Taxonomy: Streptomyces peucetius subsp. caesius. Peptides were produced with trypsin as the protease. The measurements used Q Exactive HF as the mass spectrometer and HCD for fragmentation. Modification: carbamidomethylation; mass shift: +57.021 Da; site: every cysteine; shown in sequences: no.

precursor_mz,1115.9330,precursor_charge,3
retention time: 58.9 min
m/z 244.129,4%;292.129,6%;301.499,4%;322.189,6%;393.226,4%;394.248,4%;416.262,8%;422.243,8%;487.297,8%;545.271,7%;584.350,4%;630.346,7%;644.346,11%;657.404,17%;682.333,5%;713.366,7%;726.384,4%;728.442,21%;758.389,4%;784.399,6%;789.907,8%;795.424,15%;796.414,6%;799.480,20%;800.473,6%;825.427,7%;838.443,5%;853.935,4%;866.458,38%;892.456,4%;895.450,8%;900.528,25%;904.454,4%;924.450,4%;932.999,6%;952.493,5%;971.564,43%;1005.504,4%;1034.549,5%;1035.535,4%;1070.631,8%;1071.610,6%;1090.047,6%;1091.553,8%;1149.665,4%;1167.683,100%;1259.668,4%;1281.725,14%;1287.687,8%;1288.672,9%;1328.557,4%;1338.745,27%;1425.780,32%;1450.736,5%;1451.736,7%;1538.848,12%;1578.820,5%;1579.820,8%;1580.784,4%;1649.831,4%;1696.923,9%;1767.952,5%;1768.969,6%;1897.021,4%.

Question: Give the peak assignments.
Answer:
m/z 416.262: y3 +QLR
m/z 487.297: y4 +A
m/z 657.404: y6 +GL
m/z 728.442: y7 +A
m/z 799.480: y8 +A
m/z 900.528: y9 +T
m/z 971.564: y10 +A
m/z 1070.631: y11 +V
m/z 1167.683: y12 +P
m/z 584.350: y12++
m/z 1281.725: y13 +N
m/z 1338.745: y14 +G
m/z 1425.780: y15 +S
m/z 1538.848: y16 +L
m/z 1696.923: y18 +GT
m/z 1767.952: y19 +A
m/z 244.129: b2 +KD
m/z 545.271: b5 +VMA
m/z 682.333: b6 +H
m/z 795.424: b7 +L
m/z 866.458: b8 +A
m/z 1034.549: b10 +PA
m/z 1091.553: b11 +G
m/z 1287.687: b13 +PV
m/z 644.346: b13++
m/z 1450.736: b14 +Y
m/z 1578.820: b15 +Q
m/z 789.907: b15++
m/z 1649.831: b16 +A
m/z 825.427: b16++
m/z 853.935: b17++ +G
m/z 904.454: b18++ +T
m/z 1090.047: b22++
m/z 1149.665: y12-H2O
m/z 895.450: b18-H2O++
m/z 952.493: b19-NH3++
m/z 292.129: int. YQ
m/z 322.189: int. AHL
m/z 393.226: int. AHLA
m/z 1451.736: b14 isotope
m/z 1579.820: b15 isotope
m/z 1768.969: y19 isotope

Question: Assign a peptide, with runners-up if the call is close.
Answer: KDVMAHLAPAGPVYQAGTLSGNPVATAAGLAQLR - 0.99